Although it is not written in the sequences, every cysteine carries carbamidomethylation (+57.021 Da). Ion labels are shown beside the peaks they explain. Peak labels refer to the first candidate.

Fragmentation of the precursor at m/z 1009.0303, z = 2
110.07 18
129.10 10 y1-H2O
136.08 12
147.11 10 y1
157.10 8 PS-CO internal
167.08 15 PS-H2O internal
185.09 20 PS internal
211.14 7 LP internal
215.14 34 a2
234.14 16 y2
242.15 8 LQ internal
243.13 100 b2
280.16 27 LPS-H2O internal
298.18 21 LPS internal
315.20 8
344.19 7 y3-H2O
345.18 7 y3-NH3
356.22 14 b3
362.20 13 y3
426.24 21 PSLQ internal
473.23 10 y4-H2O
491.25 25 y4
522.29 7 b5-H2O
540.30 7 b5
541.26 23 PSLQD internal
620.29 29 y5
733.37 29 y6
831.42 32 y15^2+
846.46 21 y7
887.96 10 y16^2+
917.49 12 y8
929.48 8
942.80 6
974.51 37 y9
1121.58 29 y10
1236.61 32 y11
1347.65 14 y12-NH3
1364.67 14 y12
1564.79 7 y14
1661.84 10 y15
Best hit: LELPSLQDFGALLEEQSK
Confidence: 99%
Alternative assignments: n/a
Calculated mass: 2016.0415 Da
Precursor error: +2.2 ppm
Intensity explained: 93%
Bond coverage: 16 of 17

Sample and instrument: Enzyme: trypsin. MS/MS on Q Exactive HF, fragmentation by HCD.